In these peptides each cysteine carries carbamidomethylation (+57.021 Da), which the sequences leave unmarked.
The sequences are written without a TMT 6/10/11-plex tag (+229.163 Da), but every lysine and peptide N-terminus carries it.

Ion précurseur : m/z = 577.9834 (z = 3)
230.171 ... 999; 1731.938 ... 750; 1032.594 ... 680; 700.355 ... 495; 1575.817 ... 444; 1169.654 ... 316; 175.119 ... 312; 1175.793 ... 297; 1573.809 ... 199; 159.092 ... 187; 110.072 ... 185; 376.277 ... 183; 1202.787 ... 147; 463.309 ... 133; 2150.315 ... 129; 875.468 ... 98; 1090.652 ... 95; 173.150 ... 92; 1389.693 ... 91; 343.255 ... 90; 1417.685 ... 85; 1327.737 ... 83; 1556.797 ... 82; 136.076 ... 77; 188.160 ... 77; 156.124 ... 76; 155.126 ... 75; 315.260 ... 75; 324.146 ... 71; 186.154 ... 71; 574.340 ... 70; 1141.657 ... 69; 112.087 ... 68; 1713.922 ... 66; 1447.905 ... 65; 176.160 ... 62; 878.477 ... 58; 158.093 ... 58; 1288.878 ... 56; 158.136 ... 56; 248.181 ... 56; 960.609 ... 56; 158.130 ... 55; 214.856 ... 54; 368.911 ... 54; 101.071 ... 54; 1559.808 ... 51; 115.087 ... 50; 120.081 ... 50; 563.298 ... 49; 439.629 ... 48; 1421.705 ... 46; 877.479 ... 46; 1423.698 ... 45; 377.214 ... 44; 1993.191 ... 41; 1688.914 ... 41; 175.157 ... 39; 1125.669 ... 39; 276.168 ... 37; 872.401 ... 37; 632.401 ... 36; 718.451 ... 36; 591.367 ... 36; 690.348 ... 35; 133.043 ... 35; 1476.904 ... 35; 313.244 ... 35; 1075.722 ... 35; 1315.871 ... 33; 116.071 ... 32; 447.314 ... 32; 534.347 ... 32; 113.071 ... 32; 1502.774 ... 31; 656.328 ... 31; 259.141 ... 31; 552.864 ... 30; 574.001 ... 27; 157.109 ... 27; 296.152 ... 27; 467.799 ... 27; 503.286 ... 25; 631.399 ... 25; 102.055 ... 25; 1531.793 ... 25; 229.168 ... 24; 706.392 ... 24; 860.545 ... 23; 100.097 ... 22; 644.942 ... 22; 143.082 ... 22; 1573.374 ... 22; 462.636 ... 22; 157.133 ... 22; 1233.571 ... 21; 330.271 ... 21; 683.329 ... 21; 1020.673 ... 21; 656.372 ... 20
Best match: ICKGDHWTTR
Reliability: 0.99
Could also be: none in contention
PTMs: only the fixed ones | Error: -0.5 ppm | Backbone bonds with an ion: 8 of 9 | From protein: Eukaryotic translation initiation factor 3 subunit G (EIF3G, O75821) | Protein's organism: Homo sapiens | Measured neutral mass: 1730.928 Da | Order not shown by the fragments: G4-D5
Assigned peaks: intact tag (230.171), p (1731.938), b5 (1032.594), y5 (700.355), b6 (1169.654), y1 (175.119), immonium W (159.092), immonium H (110.072), y9 (1389.693), b1 (343.255), a1 (315.260), a6 (1141.657), immonium R-NH3 (112.087), y1-NH3 (158.093), y4 (563.298), y3 (377.214), y2 (276.168), y7 (872.401), int CKGD (690.348), immonium C(cam) (133.043), y2-NH3 (259.141), y1-H2O (157.109), b2 (503.286), b3 (860.545), y5-NH3 (683.329)

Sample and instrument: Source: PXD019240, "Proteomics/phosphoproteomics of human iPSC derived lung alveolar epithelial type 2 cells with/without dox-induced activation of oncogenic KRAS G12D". Organism(s): Homo sapiens. Sample conditions: strain: iPSC line with NKX2-1 GFP and SFTPC tdTomato reporters; material: iPSC-derived alveolar epithelial type 2 cells; genotype: doxycycline-inducible KRAS G12D in AAVS1; extract: whole proteome; tmt mix: doxycycline vs vehicle. Cleavage enzyme: trypsin. Acquired on Q Exactive HF-X. Where isotope peaks gave a fragment's charge, it was converted to its singly charged m/z.